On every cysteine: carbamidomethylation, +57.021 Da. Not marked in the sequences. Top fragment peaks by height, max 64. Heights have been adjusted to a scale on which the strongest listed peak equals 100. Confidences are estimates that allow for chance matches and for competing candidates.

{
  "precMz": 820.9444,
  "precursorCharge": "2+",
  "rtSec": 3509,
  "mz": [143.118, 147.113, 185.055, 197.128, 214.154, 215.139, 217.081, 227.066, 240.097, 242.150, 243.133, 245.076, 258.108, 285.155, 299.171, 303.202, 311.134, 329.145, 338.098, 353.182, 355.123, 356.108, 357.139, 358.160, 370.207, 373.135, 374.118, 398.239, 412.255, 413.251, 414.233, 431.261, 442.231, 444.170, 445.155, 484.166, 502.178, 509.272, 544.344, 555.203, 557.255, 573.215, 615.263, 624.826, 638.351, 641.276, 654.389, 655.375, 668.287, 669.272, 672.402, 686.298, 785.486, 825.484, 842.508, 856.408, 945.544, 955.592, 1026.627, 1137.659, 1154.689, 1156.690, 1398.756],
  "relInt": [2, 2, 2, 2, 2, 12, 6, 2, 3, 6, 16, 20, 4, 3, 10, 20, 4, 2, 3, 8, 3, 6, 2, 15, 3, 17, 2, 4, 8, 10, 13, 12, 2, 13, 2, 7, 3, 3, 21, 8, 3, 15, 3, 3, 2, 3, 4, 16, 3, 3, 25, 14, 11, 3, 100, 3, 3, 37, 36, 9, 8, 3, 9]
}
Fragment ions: y1 at 147.113, internal-IQ-CO at 214.154, a2 at 215.139, internal-ED-CO at 217.081, internal-ED-H2O at 227.066, internal-EQ-H2O at 240.097, internal-IQ at 242.150, b2 at 243.133, internal-ED at 245.076, internal-EQ at 258.108, internal-QK[Formyl] at 285.155, internal-GIQ at 299.171, y2 at 303.202, internal-EQA-H2O at 311.134, internal-EQA at 329.145, internal-DEQ-H2O at 355.123, internal-EDE-H2O at 356.108, b3 at 358.160, internal-QLQ at 370.207, internal-DEQ at 373.135, internal-EDE at 374.118, internal-LQK[Formyl] at 398.239, internal-IGIQ at 412.255, y3-H2O at 413.251, y3-NH3 at 414.233, y3 at 431.261, internal-EQAI at 442.231, internal-DEQA at 444.170, internal-EDEQ at 502.178, y4 at 544.344, b5 at 615.263, y5-NH3 at 655.375, b6-H2O at 668.287, b6-NH3 at 669.272, y5 at 672.402, b6 at 686.298, y6 at 785.486, y7-NH3 at 825.484, y7 at 842.508, b8 at 856.408, y8 at 955.592, y9 at 1026.627, y10-NH3 at 1137.659, y10 at 1154.689, y12 at 1398.756
Top hit: IEDEQAIGIQLQK[Formyl]K, 90%
Monoisotopic mass: 1639.8781 Da; Share of listed intensity explained: 88%; Bond coverage: 12 of 13; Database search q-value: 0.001; Protein: Myosin-2 (Myh2, G3UW82); Protein's organism: Mus musculus

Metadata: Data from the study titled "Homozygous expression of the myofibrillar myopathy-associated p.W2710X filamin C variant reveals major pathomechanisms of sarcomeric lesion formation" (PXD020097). The sample was obtained from Mus musculus. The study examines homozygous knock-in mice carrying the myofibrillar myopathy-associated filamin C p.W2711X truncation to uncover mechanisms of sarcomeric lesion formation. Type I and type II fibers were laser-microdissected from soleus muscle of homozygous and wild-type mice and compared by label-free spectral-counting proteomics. The proteins had been digested by trypsin. Spectra from Q Exactive.